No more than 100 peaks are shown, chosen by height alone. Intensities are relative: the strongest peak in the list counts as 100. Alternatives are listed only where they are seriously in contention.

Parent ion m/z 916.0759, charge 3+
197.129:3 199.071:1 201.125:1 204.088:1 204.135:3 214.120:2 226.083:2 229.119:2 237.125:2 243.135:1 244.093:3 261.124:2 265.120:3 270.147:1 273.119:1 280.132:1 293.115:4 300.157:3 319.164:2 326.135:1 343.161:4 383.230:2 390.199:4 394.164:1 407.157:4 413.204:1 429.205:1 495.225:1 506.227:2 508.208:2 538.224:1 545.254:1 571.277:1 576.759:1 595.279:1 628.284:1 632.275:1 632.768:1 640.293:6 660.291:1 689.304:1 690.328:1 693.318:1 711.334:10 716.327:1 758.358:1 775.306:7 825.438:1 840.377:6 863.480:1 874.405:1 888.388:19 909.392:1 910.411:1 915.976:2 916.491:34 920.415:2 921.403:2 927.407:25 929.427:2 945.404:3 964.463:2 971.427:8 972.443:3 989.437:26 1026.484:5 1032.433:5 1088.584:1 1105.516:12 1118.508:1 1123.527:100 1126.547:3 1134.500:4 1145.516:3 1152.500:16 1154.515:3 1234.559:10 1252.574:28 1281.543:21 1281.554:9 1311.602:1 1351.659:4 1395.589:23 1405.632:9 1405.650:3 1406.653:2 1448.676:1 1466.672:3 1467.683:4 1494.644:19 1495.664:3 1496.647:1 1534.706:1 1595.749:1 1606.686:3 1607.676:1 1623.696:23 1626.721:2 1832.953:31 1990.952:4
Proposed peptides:
* DC(+57.02)LRDDITYENVEPVSEASYADGK | 99%
Theoretical neutral mass: 2745.2076 Da
Intensity explained: 72%
Bonds covered: 17 of 23
Protein match: Complement factor H (cfh, E2FHP4)
Position in protein: 24-47
Observed mass: 2745.206 Da
Order not shown by the fragments: D1-R4, S19-Y20, G23-K24
Fragment annotation: internal PV at 197.129, internal DI-CO at 201.125, y2+ at 204.135, internal NV at 214.120, internal EN-H2O at 226.083, internal DI at 229.119, internal TY-CO at 237.125, internal EN at 244.093, internal TY at 265.120, internal YE at 293.115, y3+ at 319.164, internal ENV at 343.161, y4+ at 390.199, internal TYE at 394.164, internal YEN at 407.157, internal EPVS at 413.204, b8++ at 495.225, internal YENV at 506.227, internal TYEN at 508.208, b4+ at 545.254, internal PVSEAS at 571.277, b9++ at 576.759, b10-H2O++ at 632.275, b10-NH3++ at 632.768, y6+ at 640.293, y7-H2O+ at 693.318, y7+ at 711.334, b6+ at 775.306, y8+ at 840.377, b7+ at 888.388, y9-H2O+ at 909.392, b15++ at 910.411, y17-NH3++ at 921.403, y9+ at 927.407, b8-H2O+ at 971.427, b8+ at 989.437, y10+ at 1026.484, y11-H2O+ at 1105.516, y11+ at 1123.527, b9-H2O+ at 1134.500, b9+ at 1152.500, y12-H2O+ at 1234.559, y12+ at 1252.574, b10+ at 1281.543, b11+ at 1395.589, b12+ at 1494.644, b13-NH3+ at 1606.686, b13-NH3+ iso1 at 1607.676, b13+ at 1623.696

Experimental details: Sampled organism(s): Danio rerio. Sample details: material: regenerating mandible tissue. Proteins were digested with trypsin. Spectra were acquired on Q Exactive HF. Processing: isotope clusters collapsed and converted to charge 1; other peaks left as measured.